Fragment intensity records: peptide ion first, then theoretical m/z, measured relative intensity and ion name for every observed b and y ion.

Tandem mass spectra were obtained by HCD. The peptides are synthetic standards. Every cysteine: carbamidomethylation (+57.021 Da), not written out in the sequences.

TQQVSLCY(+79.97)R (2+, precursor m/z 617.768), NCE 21
175.119|3.0 "y1"
230.114|61.0 "b2"
358.172|37.0 "b3"
418.149|3.0 "y2"
457.241|46.0 "b4"
503.215|28.0 "y7²⁺"
544.273|3.0 "b5"
567.244|5.0 "y8²⁺"
578.179|19.0 "y3"
657.357|2.0 "b6"
691.263|21.0 "y4"
778.295|100.0 "y5"
877.364|52.0 "y6"
1005.422|44.0 "y7"

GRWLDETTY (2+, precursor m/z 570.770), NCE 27
182.081|100.0 "y1"
214.130|6.0 "b2"
283.129|67.0 "y2"
379.185|2.0 "b6²⁺"
384.177|5.0 "y3"
400.209|3.0 "b3"
429.709|6.0 "b7²⁺"
480.233|6.0 "b8²⁺"
513.293|18.0 "b4"
628.320|36.0 "b5"
757.363|53.0 "b6"
858.410|88.0 "b7"
959.458|97.0 "b8"

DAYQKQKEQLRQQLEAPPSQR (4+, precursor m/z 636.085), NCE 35
175.119|11.0 "y1"
187.071|11.0 "b2"
244.135|10.0 "y4²⁺"
292.661|79.0 "y5²⁺"
303.178|2.0 "y2"
328.180|2.0 "y6²⁺"
350.135|8.0 "b3"
390.210|9.0 "y3"
478.193|3.0 "b4"
487.262|100.0 "y4"
496.246|2.0 "b8²⁺"
548.953|13.0 "b13³⁺"
584.315|85.0 "y5"
586.648|4.0 "b14³⁺"
603.331|2.0 "y15³⁺"
606.288|1.0 "b5"
629.662|7.0 "b15³⁺"
653.341|3.0 "b16³⁺"
655.352|34.0 "y6"
688.715|4.0 "y17³⁺"
694.868|2.0 "b11²⁺"
711.894|5.0 "y12²⁺"
731.401|2.0 "y18³⁺"
734.347|4.0 "b6"
758.897|4.0 "b12²⁺"
775.924|8.0 "y13²⁺"
784.395|14.0 "y7"
785.756|6.0 "y19³⁺"
809.435|2.0 "y20³⁺"
822.926|20.0 "b13²⁺"
840.445|9.0 "y14²⁺"
862.442|1.0 "b7"
879.468|9.0 "b14²⁺"
897.479|3.0 "y8"
904.492|5.0 "y15²⁺"
943.990|13.0 "b15²⁺"
968.522|4.0 "y16²⁺"
979.508|9.0 "b16²⁺"
1025.537|2.0 "y9"
1032.569|2.0 "y17²⁺"

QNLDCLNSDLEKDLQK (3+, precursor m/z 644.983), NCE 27
147.113|47.8 "y1"
243.109|34.8 "b2"
275.171|8.7 "y2"
356.193|17.4 "b3"
388.255|17.4 "y3"
437.256|8.7 "y7²⁺"
503.282|13.0 "y4"
538.285|21.7 "y9²⁺"
595.307|60.9 "y10²⁺"
631.377|17.4 "y5"
651.849|60.9 "y11²⁺"
731.864|100.0 "y12²⁺"
760.420|17.4 "y6"
789.377|100.0 "y13²⁺"
829.888|4.3 "b14²⁺"
845.919|56.5 "y14²⁺"
873.504|8.7 "y7"
893.917|17.4 "b15²⁺"
902.941|13.0 "y15²⁺"
988.531|8.7 "y8"
1075.563|13.0 "y9"
1189.606|8.7 "y10"

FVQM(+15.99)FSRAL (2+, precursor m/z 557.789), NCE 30
132.102|25.8 "y1"
203.139|15.5 "y2"
247.144|45.4 "b2"
359.240|18.6 "y3"
370.692|4.1 "y6²⁺"
375.203|26.8 "b3"
434.721|39.2 "y7²⁺"
446.272|44.3 "y4"
456.723|9.3 "b7²⁺"
484.255|10.3 "y8²⁺"
492.242|6.2 "b8²⁺"
522.238|8.2 "b4"
593.341|72.2 "y5"
740.376|67.0 "y6"
868.435|100.0 "y7"
967.503|10.3 "y8"

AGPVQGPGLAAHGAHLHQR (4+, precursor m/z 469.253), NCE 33
129.066|9.0 "b2"
175.119|13.0 "y1"
220.622|10.0 "y3²⁺"
226.119|21.0 "b3"
277.164|7.0 "y4²⁺"
303.178|15.0 "y2"
319.171|16.0 "y8³⁺"
325.187|24.0 "b4"
342.850|7.0 "y9³⁺"
345.693|12.0 "y5²⁺"
366.529|9.0 "y10³⁺"
381.212|1.0 "y6²⁺"
404.223|4.0 "y11³⁺"
409.723|21.0 "y7²⁺"
440.236|41.0 "y3"
441.230|6.0 "b15³⁺"
453.246|6.0 "b5"
455.581|43.0 "y13³⁺"
474.588|15.0 "y14³⁺"
478.252|78.0 "y8²⁺"
513.771|45.0 "y9²⁺"
517.275|4.0 "y15³⁺"
549.289|100.0 "y10²⁺"
550.297|16.0 "y16³⁺"
553.320|27.0 "y4"
605.831|25.0 "y11²⁺"
634.342|69.0 "y12²⁺"
664.341|4.0 "b8"
682.868|39.0 "y13²⁺"
690.379|22.0 "y5"
711.379|45.0 "y14²⁺"
761.417|14.0 "y6"
775.408|2.0 "y15²⁺"
818.438|55.0 "y7"
955.497|14.0 "y8"
1026.534|6.0 "y9"
1097.571|6.0 "y10"

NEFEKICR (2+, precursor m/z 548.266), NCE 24
175.119|11.0 "y1"
244.093|63.0 "b2"
335.150|24.0 "y2"
391.161|32.0 "b3"
426.723|100.0 "y6²⁺"
448.234|37.0 "y3"
491.245|39.0 "y7²⁺"
520.204|20.0 "b4"
576.329|50.0 "y4"
648.299|4.0 "b5"
705.371|62.0 "y5"
761.383|9.0 "b6"
852.440|89.0 "y6"
921.413|6.0 "b7"
981.482|3.0 "y7"

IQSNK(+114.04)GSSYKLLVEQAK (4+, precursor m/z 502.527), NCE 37
147.113|49.0 "y1"
218.150|37.0 "y2"
242.150|46.0 "b2"
329.182|35.0 "b3"
343.185|4.0 "b5²⁺"
346.208|26.0 "y3"
443.225|6.0 "b4"
464.795|14.0 "y8²⁺"
475.251|63.0 "y4"
546.327|7.0 "y9²⁺"
574.320|100.0 "y5"
589.843|8.0 "y10²⁺"
633.359|12.0 "y11²⁺"
661.869|43.0 "y12²⁺"
687.404|100.0 "y6"
717.391|6.0 "b12²⁺"
782.938|5.0 "y13²⁺"
800.488|78.0 "y7"
928.583|22.0 "y8"
1091.646|5.0 "y9"
1322.731|5.0 "y12"

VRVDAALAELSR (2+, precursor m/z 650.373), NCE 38
175.119|80.0 "y1"
256.177|34.7 "b2"
375.235|50.7 "y3"
470.272|100.0 "b4"
541.309|13.3 "b5"
575.315|32.0 "y5"
612.346|32.0 "b6"
688.399|17.3 "y6"
725.430|33.3 "b7"
759.436|34.7 "y7"
796.468|42.7 "b8"
830.473|97.3 "y8"
925.510|85.4 "b9"
945.500|62.6 "y9"
1038.594|16.0 "b10"
1044.568|70.7 "y10"
1125.626|10.7 "b11"